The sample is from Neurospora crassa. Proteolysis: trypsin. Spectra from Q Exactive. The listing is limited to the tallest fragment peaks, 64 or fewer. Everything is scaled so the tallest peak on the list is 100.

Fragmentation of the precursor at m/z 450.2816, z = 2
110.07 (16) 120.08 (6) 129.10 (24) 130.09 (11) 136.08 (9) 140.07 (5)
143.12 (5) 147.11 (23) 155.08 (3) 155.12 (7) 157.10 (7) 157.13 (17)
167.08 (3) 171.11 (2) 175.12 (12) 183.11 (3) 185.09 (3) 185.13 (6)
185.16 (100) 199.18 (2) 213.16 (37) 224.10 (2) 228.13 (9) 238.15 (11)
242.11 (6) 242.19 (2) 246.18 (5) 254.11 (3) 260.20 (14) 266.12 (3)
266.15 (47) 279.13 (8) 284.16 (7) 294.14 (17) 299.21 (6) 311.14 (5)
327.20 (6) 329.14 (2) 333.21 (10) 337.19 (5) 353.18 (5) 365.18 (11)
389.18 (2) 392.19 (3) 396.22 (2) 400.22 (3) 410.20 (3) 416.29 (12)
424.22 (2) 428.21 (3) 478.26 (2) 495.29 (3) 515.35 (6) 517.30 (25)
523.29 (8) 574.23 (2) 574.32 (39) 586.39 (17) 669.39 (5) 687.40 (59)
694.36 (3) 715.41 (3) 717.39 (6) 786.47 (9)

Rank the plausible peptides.
IVLGPSSVK, 0.99

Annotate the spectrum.
y1 at 147.11; y2 at 246.18; y3 at 333.21; y5 at 517.30; y6 at 574.32; y7 at 687.40; y8 at 786.47; b2 at 213.16; y1-H2O at 129.10; y1-NH3 at 130.09; y7-H2O at 669.39; a2 at 185.16; internal-LG-CO at 143.12; internal-GP at 155.08; internal-PS-CO at 157.10; internal-PS-H2O at 167.08; internal-LG at 171.11; internal-PS at 185.09; internal-GPS-H2O at 224.10; internal-GPS at 242.11; internal-GPSS at 329.14

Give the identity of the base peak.
Assignment for m/z 185.16: a2, i.e. the first 2 residues (IV), charge 1+, minus CO.

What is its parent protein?
Large ribosomal subunit protein bL9m (mrpl50, Q7S054), residues 249 to 257.

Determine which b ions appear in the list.
b2.

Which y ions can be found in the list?
y1, y2, y3, y5, y6, y7 and y8.